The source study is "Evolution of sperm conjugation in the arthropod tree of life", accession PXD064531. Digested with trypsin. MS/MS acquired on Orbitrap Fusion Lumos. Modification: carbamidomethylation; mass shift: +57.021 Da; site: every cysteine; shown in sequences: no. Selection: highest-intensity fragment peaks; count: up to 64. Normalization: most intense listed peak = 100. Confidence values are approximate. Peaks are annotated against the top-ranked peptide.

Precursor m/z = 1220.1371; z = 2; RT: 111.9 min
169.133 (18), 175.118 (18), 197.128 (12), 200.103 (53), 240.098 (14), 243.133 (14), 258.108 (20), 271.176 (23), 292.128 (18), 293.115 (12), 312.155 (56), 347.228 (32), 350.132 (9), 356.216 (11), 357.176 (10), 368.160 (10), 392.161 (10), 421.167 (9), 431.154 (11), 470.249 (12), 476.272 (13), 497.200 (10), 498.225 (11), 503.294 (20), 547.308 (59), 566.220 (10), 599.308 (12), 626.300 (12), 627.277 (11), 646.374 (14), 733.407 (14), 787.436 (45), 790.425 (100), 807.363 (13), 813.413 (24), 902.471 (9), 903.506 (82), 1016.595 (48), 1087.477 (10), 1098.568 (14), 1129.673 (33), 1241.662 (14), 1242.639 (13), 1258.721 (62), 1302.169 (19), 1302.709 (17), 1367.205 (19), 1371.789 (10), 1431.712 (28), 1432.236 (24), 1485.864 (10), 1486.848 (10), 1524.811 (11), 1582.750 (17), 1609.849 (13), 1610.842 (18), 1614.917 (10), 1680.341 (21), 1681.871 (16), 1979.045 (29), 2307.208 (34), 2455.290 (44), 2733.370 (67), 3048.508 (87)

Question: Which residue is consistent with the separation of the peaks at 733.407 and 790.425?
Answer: It works out to 57.018, which fits glycine (G) (residue mass 57.021).

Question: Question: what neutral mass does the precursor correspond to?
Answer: 2438.260 Da, where the mass equals 2 times (m/z − 1.00728).

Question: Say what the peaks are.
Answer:
mz,ion
347.228,y3 +SLK
476.272,y4 +E
547.308,y5 +A
646.374,y6 +V
733.407,y7 +S
790.425,y8 +G
903.506,y9 +L
1016.595,y10 +L
1129.673,y11 +L
1258.721,y12 +E
1371.789,y13 +I
1485.864,y14 +N
1614.917,y15 +E
807.363,b7-H2O
292.128,internal-SFG
350.132,internal-GYE
356.216,internal-IEL
357.176,internal-ENI
368.160,internal-FGY
497.200,internal-FGYE

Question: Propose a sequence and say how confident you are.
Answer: LSFGYEQENIELLLGSVAESLK
How sure: almost certain
Other possibilities: -
Probable second peptide in the scan: AAGVPVDWEMFFLSEVNRPLSAPLEDVANSIQR (3+, m/z 1219.95): y1 175.118, b3 200.103, y4 503.294, y7 787.436, y8 902.471, y15 1609.849, y22 2455.290, y26 3048.508